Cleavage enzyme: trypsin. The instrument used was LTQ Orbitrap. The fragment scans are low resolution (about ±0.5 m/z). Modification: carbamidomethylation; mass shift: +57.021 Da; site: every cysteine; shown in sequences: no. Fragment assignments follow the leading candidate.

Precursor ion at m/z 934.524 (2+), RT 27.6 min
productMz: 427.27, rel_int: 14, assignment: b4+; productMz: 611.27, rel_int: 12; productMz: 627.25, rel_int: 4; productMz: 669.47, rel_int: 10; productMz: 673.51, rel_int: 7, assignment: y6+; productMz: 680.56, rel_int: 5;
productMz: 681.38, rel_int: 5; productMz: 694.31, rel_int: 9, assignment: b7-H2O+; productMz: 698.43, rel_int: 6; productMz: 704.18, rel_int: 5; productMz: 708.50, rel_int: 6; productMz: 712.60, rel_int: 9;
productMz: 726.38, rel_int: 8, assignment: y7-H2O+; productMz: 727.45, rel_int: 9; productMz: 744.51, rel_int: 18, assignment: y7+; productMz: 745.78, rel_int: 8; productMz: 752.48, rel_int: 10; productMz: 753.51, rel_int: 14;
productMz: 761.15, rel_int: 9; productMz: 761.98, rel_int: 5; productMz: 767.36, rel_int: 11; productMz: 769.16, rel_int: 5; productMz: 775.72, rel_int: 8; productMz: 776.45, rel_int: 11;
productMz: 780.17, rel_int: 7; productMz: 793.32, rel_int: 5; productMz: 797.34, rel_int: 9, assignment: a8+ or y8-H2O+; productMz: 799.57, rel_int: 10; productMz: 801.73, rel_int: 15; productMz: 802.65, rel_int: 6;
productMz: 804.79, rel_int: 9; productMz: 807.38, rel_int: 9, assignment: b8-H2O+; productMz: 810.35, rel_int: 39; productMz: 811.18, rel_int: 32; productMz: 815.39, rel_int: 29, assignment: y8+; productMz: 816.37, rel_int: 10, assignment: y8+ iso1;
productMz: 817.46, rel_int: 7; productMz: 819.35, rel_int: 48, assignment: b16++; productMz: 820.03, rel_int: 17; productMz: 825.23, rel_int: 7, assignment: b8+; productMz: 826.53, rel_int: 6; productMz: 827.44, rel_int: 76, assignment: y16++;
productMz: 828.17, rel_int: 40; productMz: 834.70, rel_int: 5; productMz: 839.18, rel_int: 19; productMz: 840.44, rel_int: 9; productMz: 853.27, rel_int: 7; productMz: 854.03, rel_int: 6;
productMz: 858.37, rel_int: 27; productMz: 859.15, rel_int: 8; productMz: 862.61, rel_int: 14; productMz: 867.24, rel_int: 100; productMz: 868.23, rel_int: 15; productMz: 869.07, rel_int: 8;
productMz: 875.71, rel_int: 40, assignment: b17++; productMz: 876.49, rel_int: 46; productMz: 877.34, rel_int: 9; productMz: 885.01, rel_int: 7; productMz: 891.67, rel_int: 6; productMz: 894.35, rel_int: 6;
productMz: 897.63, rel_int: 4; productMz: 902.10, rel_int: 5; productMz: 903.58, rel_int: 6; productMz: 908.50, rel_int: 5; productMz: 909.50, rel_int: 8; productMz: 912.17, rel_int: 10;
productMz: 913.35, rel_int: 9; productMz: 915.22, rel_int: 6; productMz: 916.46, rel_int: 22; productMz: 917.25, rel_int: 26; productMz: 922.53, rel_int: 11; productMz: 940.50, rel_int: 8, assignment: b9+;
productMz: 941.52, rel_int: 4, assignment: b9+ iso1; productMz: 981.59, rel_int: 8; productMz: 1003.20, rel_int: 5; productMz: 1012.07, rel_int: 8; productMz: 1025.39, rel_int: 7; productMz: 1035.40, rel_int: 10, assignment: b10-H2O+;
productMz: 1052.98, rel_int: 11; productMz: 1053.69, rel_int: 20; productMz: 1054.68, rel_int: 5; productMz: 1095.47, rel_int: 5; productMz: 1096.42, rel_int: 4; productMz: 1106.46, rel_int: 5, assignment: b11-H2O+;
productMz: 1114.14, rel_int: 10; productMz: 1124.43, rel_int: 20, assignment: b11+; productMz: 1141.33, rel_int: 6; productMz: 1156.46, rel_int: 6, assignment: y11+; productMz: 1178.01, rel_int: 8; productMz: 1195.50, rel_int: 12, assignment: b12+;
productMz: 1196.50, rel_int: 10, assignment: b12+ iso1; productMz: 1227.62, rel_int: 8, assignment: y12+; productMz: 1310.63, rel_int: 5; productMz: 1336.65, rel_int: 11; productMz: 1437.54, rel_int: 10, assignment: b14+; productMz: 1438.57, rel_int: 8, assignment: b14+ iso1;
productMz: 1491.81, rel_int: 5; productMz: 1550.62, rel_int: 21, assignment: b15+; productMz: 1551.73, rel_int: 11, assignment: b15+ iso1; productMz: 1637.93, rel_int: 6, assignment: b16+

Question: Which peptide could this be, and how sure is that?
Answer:
  LTPDVDALDIAANKLSLV [near certain]

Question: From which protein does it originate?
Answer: 60S ribosomal protein L23 (LEL_09136, A0A168CX62, Akanthomyces lecanii), residues 157 to 174.